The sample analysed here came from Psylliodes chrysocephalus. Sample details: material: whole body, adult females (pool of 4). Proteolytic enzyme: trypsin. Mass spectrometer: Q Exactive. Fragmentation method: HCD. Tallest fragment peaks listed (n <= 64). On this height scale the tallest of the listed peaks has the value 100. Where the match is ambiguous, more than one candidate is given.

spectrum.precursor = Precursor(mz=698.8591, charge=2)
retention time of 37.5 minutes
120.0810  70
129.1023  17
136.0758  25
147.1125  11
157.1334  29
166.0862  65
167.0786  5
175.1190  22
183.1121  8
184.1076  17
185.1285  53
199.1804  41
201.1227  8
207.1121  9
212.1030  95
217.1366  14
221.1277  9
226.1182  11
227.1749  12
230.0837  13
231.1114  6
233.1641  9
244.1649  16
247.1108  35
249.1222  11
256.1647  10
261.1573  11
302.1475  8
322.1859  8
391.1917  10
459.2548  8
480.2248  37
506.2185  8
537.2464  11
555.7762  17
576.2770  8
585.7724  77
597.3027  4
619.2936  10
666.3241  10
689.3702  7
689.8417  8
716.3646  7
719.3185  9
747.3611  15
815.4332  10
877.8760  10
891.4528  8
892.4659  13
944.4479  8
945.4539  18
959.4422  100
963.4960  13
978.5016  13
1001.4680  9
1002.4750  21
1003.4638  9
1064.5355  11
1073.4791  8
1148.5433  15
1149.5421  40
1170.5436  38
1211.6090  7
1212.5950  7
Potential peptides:
1) LIPNPDQLDTDR: secure
Mods: none
Chemical formula: C59H97N17O22
Precursor mass error: +3.0 ppm
Backbone bonds with an ion: 7 of 11
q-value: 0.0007
Protein: Cartilage oligomeric matrix protein (PSYICH_LOCUS14746, A0A9P0D3E7)
Species: Psylliodes chrysocephalus
Neutral mass: 1395.704 Da
Ion assignments:
120.0810  70 ?
129.1023  17 ?
136.0758  25 ?
147.1125  11 ?
157.1334  29 ?
166.0862  65 ?
167.0786  5 ?
175.1190  22 y1+
183.1121  8 ?
184.1076  17 ?
185.1285  53 ?
199.1804  41 a2+
201.1227  8 ?
207.1121  9 ?
212.1030  95 ?
217.1366  14 ?
221.1277  9 ?
226.1182  11 ?
227.1749  12 b2+
230.0837  13 ?
231.1114  6 ?
233.1641  9 ?
244.1649  16 ?
247.1108  35 ?
249.1222  11 ?
256.1647  10 ?
261.1573  11 ?
302.1475  8 ?
322.1859  8 ?
391.1917  10 y3+
459.2548  8 ?
480.2248  37 y8++
506.2185  8 y4+
537.2464  11 y9++
555.7762  17 ?
576.2770  8 ?
585.7724  77 y10++
597.3027  4 ?
619.2936  10 ?
666.3241  10 ?
689.3702  7 ?
689.8417  8 ?
716.3646  7 ?
719.3185  9 ?
747.3611  15 y6+
815.4332  10 ?
877.8760  10 ?
891.4528  8 ?
892.4659  13 ?
944.4479  8 ?
945.4539  18 ?
959.4422  100 y8+
963.4960  13 ?
978.5016  13 ?
1001.4680  9 ?
1002.4750  21 ?
1003.4638  9 ?
1064.5355  11 ?
1073.4791  8 y9+
1148.5433  15 ?
1149.5421  40 ?
1170.5436  38 y10+
1211.6090  7 ?
1212.5950  7 ?